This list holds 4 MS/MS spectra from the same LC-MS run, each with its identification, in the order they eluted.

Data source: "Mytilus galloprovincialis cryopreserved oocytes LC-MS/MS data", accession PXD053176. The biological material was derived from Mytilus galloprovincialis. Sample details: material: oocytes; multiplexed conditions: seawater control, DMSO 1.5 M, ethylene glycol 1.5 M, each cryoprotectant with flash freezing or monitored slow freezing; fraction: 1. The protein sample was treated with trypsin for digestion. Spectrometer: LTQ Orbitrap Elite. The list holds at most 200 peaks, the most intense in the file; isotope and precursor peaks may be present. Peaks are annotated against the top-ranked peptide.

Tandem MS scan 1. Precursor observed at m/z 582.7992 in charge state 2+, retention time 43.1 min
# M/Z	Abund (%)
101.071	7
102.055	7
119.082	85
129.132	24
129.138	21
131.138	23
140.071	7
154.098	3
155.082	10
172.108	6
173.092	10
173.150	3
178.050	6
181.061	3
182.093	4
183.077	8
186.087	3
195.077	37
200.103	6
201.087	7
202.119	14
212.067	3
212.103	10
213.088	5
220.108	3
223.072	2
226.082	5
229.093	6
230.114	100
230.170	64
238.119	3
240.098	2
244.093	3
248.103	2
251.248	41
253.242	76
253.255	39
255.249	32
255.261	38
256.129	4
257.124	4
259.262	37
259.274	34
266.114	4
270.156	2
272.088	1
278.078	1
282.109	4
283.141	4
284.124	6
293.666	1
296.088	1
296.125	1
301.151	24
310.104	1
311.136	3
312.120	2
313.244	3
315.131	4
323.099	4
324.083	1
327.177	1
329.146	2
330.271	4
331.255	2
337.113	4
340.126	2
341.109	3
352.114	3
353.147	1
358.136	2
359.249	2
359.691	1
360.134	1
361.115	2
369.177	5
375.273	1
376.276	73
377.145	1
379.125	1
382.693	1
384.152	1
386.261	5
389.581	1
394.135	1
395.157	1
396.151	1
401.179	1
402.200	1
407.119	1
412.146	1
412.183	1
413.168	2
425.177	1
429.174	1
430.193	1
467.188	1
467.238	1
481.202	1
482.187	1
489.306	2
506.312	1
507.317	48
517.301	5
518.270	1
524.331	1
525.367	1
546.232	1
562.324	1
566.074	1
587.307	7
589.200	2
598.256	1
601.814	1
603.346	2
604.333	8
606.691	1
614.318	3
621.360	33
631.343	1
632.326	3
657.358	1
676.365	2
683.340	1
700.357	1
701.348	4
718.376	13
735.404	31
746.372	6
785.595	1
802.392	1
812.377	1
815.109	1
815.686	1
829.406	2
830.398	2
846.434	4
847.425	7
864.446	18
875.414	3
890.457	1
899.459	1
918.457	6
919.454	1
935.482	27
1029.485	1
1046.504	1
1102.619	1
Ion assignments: 376.276 y_1 +K[+229.1629], 507.317 y_2 +M, 621.360 y_3 +N, 735.404 y_4 +N, 864.446 y_5 +E, 935.482 y_6 +A, 230.114 b_2 +TQ, 301.151 b_3 +A, 430.193 b_4 +E, 359.249 y_1-NH3, 489.306 y_2-H2O, 603.346 y_3-H2O, 604.333 y_3-NH3, 718.376 y_4-NH3, 359.691 y_4-NH3++, 846.434 y_5-H2O, 847.425 y_5-NH3, 918.457 y_6-NH3, 212.103 b_2-H2O, 213.088 b_2-NH3, 283.141 b_3-H2O, 284.124 b_3-NH3, 412.183 b_4-H2O, 413.168 b_4-NH3, 202.119 a_2, 402.200 a_4, 311.136 int QAE-H2O, 315.131 int AEN, 329.146 int QAE, 340.126 int ENN-H2O, 358.136 int ENN, 360.134 int NNM, 429.174 int AENN, 101.071 immonium Q, 102.055 immonium E, 230.170 cleaved tag, 129.132 tag reporter, 129.138 tag reporter, 131.138 tag reporter, 919.454 y_6-NH3 M+1
Sequence: TQAENNMK[+229.1629]
How sure: 99%
Cleavages seen: 6 of 7 | Taxon: Mytilus galloprovincialis | Neutral mass: 1163.584 Da

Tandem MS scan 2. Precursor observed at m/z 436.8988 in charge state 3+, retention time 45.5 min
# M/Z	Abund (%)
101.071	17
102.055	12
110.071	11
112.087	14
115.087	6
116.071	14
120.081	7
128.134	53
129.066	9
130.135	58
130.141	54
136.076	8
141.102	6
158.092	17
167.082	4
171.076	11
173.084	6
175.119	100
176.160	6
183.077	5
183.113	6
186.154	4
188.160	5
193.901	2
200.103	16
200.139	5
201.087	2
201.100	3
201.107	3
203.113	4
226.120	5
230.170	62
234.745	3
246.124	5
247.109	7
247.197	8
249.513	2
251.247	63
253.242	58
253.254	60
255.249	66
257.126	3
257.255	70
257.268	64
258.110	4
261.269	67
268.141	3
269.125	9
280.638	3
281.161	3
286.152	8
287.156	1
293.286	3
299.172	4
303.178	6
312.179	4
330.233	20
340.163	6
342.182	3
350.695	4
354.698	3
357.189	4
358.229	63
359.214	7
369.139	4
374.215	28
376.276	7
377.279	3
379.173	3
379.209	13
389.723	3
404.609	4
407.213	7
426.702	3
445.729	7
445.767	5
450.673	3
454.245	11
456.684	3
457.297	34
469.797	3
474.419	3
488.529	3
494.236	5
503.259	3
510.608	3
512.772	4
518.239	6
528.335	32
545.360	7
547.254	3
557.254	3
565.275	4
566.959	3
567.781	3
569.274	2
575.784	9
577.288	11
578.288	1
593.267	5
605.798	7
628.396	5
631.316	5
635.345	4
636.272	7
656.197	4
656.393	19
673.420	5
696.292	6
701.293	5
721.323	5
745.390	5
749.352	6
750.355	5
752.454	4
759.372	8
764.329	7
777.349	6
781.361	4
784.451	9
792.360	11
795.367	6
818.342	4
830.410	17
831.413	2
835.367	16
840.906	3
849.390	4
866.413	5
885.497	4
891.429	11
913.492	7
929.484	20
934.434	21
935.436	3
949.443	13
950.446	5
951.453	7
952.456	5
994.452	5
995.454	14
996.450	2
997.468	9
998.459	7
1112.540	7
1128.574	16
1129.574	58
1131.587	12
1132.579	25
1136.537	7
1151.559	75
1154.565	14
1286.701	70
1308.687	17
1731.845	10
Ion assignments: 175.119 y_1 +R, 303.178 y_2 +Q, 374.215 y_3 +A, 781.361 y_6 +QQE[+21.9819], 426.702 y_7++ +A, 358.229 b_1 +[+229.1629]-Q, 457.297 b_2 +V, 528.335 b_3 +A, 656.393 b_4 +Q, 784.451 b_5 +Q, 158.092 y_1-NH3, 286.152 y_2-NH3, 357.189 y_3-NH3, 636.272 y_5-NH3, 764.329 y_6-NH3, 835.367 y_7-NH3, 934.434 y_8-NH3, 330.233 a_1, 628.396 a_4, 1308.687 precursor, 299.172 int VAQ, 101.071 immonium Q, 112.087 immonium R-NH3, 230.170 cleaved tag, 128.134 tag reporter, 130.135 tag reporter, 130.141 tag reporter, 287.156 y_2-NH3 M+1, 935.436 y_8-NH3 M+1
Sequence: [+229.1629]-QVAQQEAQR plus a sodium ion in place of a proton (+21.982 Da), site not determined
How sure: 90%
Taxon: Mytilus galloprovincialis | Neutral mass: 1307.675 Da

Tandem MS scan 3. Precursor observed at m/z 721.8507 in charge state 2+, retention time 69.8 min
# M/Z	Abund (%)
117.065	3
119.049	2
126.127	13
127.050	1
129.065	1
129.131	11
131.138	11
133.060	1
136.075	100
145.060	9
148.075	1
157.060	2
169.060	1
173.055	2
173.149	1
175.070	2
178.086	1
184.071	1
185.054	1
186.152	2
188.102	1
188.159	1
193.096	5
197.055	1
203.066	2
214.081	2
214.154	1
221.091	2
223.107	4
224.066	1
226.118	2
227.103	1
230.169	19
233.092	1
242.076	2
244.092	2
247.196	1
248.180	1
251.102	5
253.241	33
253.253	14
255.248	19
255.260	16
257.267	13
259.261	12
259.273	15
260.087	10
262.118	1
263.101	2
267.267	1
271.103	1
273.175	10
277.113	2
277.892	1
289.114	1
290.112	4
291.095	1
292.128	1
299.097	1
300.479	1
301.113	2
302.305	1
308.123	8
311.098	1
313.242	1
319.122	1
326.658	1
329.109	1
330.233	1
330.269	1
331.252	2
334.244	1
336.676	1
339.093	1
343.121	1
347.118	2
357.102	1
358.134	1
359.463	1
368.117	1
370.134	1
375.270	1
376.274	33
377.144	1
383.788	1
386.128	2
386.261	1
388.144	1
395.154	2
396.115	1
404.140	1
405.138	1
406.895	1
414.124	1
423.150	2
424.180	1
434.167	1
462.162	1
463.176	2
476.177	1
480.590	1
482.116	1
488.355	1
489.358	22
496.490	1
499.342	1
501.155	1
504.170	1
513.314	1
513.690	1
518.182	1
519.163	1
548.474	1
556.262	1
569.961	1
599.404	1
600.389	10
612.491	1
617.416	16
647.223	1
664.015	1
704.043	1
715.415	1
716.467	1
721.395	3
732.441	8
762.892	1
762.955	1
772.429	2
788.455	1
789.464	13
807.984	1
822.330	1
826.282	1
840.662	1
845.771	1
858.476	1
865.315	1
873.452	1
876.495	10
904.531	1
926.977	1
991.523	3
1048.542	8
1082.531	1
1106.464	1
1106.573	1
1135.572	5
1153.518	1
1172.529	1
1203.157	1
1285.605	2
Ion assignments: 376.274 y_1 +K[+229.1629], 489.358 y_2 +L, 617.416 y_3 +Q, 732.441 y_4 +D, 789.464 y_5 +G, 876.495 y_6 +S, 991.523 y_7 +D, 1048.542 y_8 +G, 1135.572 y_9 +S, 145.060 b_2 +SG, 308.123 b_3 +Y, 395.154 b_4 +S, 826.282 b_9, 599.404 y_3-H2O, 600.389 y_3-NH3, 715.415 y_4-NH3, 772.429 y_5-NH3, 290.112 b_3-H2O, 377.144 b_4-H2O, 434.167 b_5-H2O, 117.065 a_2, 173.055 int GD, 175.070 int DS-CO, 185.054 int DS-H2O, 193.096 int GY-CO, 203.066 int DS, 221.091 int GY, 223.107 int YS-CO, 233.092 int YS-H2O, 242.076 int SGD-H2O, 244.092 int DQ, 251.102 int YS, 260.087 int SGD, 301.113 int GDQ, 347.118 int SGDS, 388.144 int SGDQ, 423.150 int YSGD, 136.075 immonium Y, 230.169 cleaved tag, 126.127 tag reporter, 129.131 tag reporter, 131.138 tag reporter
Sequence: SGYSGDSGDQLK[+229.1629]
How sure: 99%
Cleavages seen: 10 of 11 | Neutral mass: 1441.687 Da

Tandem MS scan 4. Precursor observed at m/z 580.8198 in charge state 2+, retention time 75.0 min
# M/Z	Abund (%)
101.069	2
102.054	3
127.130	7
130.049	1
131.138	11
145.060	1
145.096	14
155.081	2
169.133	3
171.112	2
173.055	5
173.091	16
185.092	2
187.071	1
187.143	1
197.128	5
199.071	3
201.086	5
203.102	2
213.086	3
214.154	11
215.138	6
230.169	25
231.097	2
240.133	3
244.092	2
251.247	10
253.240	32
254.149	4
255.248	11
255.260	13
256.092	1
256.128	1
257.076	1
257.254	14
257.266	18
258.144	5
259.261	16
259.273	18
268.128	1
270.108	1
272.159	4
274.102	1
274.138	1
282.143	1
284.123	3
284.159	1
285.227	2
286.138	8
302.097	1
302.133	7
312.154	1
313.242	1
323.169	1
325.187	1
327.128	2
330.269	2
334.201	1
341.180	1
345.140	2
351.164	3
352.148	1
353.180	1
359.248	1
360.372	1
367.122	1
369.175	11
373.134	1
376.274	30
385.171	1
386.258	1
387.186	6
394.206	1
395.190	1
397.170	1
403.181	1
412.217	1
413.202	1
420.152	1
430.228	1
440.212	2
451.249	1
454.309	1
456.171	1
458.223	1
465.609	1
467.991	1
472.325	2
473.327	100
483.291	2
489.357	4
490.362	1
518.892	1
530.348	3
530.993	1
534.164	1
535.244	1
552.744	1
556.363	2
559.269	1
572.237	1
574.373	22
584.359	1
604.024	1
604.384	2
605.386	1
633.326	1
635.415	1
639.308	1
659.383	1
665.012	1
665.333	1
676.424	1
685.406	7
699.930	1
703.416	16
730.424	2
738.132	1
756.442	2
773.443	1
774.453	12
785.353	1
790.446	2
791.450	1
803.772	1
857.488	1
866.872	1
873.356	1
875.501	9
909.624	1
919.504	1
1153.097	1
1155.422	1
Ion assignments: 376.274 y_1 +K[+229.1629], 473.327 y_2 +P, 574.373 y_3 +T, 703.416 y_4 +E, 774.453 y_5 +A, 875.501 y_6 +T, 173.055 b_2 +DG, 286.138 b_3 +I, 387.186 b_4 +T, 458.223 b_5 +A, 359.248 y_1-NH3, 556.363 y_3-H2O, 685.406 y_4-H2O, 756.442 y_5-H2O, 857.488 y_6-H2O, 268.128 b_3-H2O, 369.175 b_4-H2O, 440.212 b_5-H2O, 145.060 a_2, 258.144 a_3, 430.228 a_5, 145.096 int TA-CO, 155.081 int TA-H2O, 171.112 int GI, 173.091 int TA, 187.143 int IT-CO, 197.128 int IT-H2O, 201.086 int AE, 203.102 int ET-CO, 213.086 int ET-H2O, 215.138 int IT, 231.097 int ET, 254.149 int GIT-H2O, 272.159 int GIT, 284.123 int TAE-H2O, 302.133 int TAE, 403.181 int TAET, 102.054 immonium E, 230.169 cleaved tag, 127.130 tag reporter, 131.138 tag reporter
Sequence: DGITAETPK[+229.1629]
How sure: 99%
Cleavages seen: 7 of 8 | Taxon: Mytilus galloprovincialis | Neutral mass: 1159.625 Da